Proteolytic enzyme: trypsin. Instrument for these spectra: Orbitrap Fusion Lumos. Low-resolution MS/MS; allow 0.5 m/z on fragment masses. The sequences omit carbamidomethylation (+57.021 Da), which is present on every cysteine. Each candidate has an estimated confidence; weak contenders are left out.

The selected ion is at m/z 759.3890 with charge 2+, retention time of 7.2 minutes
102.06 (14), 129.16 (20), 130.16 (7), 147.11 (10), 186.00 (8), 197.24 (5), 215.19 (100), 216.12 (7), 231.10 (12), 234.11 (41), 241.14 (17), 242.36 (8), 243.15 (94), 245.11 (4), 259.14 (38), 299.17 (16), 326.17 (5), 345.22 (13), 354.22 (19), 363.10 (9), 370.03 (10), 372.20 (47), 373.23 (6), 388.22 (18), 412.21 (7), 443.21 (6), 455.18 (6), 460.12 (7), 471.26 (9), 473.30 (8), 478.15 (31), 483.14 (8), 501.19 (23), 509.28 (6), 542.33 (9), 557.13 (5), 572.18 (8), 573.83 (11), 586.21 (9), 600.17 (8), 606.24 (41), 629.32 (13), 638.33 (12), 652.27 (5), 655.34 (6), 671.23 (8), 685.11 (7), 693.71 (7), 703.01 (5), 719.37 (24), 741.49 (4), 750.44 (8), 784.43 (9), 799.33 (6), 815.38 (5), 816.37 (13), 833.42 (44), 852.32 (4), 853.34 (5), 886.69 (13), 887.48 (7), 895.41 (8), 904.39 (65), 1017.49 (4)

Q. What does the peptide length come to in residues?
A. It has 13 residues.

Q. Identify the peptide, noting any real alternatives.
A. LEEELANLKDESK
Confidence: 99%

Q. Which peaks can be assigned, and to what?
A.
| m/z | ion |
|---|---|
| 129.16 | y(1)-H2O |
| 147.11 | y(1) |
| 215.19 | a(2) |
| 234.11 | y(2) |
| 243.15 | b(2) |
| 345.22 | y(3)-H2O |
| 354.22 | b(3)-H2O |
| 363.10 | y(3) |
| 372.20 | b(3) |
| 373.23 | b(3) isotope |
| 460.12 | y(4)-H2O |
| 473.30 | a(4) |
| 478.15 | y(4) |
| 483.14 | b(4)-H2O |
| 501.19 | b(4) |
| 509.28 | y(9)++ |
| 573.83 | y(10)++ |
| 586.21 | a(5) |
| 606.24 | y(5) |
| 629.32 | y(11)-H2O++ |
| 638.33 | y(11)++ |
| 703.01 | y(12)++ |
| 719.37 | y(6) |
| 750.44 | prec-H2O++ |
| 799.33 | b(7) |
| 815.38 | y(7)-H2O |
| 816.37 | y(7)-NH3 |
| 833.42 | y(7) |
| 895.41 | b(8)-NH3 |
| 904.39 | y(8) |
| 1017.49 | y(9) |